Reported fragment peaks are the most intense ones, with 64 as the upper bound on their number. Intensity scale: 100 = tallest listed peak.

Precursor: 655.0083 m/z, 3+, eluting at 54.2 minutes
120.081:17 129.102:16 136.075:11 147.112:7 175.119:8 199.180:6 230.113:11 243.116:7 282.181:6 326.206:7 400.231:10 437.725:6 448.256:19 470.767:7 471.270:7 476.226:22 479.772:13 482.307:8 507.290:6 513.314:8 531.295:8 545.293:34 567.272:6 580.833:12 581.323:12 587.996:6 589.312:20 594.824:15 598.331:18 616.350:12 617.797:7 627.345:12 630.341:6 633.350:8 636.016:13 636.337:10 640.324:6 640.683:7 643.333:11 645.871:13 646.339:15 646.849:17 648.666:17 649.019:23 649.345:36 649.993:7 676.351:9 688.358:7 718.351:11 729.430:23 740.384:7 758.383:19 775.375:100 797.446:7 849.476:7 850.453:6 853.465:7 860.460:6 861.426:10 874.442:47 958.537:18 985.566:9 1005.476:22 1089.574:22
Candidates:
1) YKGVPAITQMVGELWDR - 0.99
Mods: none | Elemental formula: C89H139N23O25S | Monoisotopic mass: 1962.0033 Da
What each peak is:
| m/z | ion |
|---|---|
| 136.075 | imm Y |
| 175.119 | y1+ |
| 230.113 | int. TQ |
| 282.181 | int. PAI |
| 437.725 | y7++ |
| 448.256 | b4+ |
| 470.767 | b9-H2O++ |
| 471.270 | b9-H2O++ 13C |
| 476.226 | y3+ |
| 479.772 | b9++ |
| 545.293 | b10++ |
| 567.272 | y9++ |
| 589.312 | y4+ |
| 594.824 | b11++ |
| 598.331 | b6-H2O+ |
| 616.350 | b6+ |
| 617.797 | y10++ |
| 718.351 | y5+ |
| 729.430 | b7+ |
| 758.383 | y13++ |
| 775.375 | y6+ |
| 874.442 | y7+ |
| 958.537 | b9+ |
| 1005.476 | y8+ |
| 1089.574 | b10+ |

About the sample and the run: Experimental condition: run type: standard. MS/MS fragmentation: HCD. These are synthetic peptides, not a digest.